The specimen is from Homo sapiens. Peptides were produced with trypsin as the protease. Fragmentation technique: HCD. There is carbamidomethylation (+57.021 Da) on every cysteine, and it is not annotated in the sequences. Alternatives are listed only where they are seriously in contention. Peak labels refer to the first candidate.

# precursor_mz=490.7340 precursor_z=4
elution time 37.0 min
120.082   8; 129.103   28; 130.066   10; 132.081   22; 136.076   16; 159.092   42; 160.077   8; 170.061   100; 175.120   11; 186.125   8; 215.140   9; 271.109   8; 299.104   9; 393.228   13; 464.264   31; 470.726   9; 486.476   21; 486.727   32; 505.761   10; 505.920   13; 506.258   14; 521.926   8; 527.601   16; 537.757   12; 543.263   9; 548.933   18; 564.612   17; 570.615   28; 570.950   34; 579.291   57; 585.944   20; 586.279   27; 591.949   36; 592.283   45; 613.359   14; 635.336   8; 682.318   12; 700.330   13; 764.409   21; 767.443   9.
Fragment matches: [(579.291, "y5"), (592.283, "y15^3+ isotope"), (159.092, "immonium W"), (591.949, "y15^3+"), (486.727, "parent-17^4+ isotope"), (464.264, "y4"), (486.476, "parent-17^4+"), (764.409, "y7"), (548.933, "y14^3+"), (136.076, "immonium Y"), (506.258, "y13^3+ isotope"), (505.920, "y13^3+"), (393.228, "y3"), (537.757, "y9^2+"), (682.318, "b11-18^2+"), (175.120, "y1"), (505.761, "y9-64^2+"), (120.082, "immonium F")]
Call: WEEGRIDYM[+15.9949]GKDAFAR
Estimated probability: 99%
Also possible: -
PTMs: oxidation on M9 | Calculated mass: 1958.8945 Da | Precursor error: +6.3 ppm | Explained intensity: 50% | Source protein: Glycogenin-2 (GYG2, O15488) | Organism: Homo sapiens | Neutral mass: 1958.907 Da | Order taken from the database: G4-D7, Y8-M9, G10-K11, F14-A15